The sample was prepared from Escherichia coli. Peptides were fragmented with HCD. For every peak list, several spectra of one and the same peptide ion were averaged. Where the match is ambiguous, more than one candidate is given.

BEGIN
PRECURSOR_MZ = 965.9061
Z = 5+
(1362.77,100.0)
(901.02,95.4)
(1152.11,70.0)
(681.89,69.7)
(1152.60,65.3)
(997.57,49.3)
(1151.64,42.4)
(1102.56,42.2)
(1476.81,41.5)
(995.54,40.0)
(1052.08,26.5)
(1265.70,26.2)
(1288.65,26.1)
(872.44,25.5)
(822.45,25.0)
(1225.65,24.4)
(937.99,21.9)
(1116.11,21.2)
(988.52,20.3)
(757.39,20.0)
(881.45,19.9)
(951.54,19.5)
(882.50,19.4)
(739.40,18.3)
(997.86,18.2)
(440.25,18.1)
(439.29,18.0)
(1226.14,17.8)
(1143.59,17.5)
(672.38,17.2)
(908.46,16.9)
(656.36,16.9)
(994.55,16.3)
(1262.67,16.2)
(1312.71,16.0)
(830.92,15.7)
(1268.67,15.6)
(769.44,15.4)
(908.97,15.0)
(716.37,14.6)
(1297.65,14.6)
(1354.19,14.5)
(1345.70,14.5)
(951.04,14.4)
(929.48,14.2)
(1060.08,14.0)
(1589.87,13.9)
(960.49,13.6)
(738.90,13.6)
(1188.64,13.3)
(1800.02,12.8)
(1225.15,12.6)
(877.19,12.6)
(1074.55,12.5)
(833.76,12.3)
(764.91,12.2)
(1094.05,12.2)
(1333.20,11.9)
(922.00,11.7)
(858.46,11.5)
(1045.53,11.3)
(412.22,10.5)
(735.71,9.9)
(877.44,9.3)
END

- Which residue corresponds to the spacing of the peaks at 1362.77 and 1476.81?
  Gap of 114.04 observed, consistent with residue mass 114.04 for asparagine (N).

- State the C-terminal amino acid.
  K, that is, lysine.

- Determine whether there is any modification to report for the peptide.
  No, none to report.

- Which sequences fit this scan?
  GRDGKLTVEDLTGGNFTITNGGVFGSLMSTPIINPPQSAILGMHAIK
Confidence: 99%
Close rivals: none in contention

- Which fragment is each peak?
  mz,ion
656.36,y6
769.44,y7
1265.70,y12
1362.77,y13
681.89,y13++
1476.81,y14
738.90,y14++
1589.87,y15
1800.02,y17
951.04,y18++
994.55,y19++
1060.08,y20++
1188.64,y23++
757.39,b15++
830.92,b16++
881.45,b17++
937.99,b18++
988.52,b19++
1045.53,b20++
716.37,b21+++
1102.56,b22++
1152.11,b23++
1297.65,b26++
1354.19,b27++
1262.67,b37+++
1151.64,y11-NH3
1268.67,b12-NH3
872.44,b17-H2O++
929.48,b18-NH3++
1094.05,b22-NH3++
1143.59,b23-NH3++
1288.65,b26-H2O++
739.40,y14++ iso1
951.54,y18++ iso1
1152.60,b23++ iso1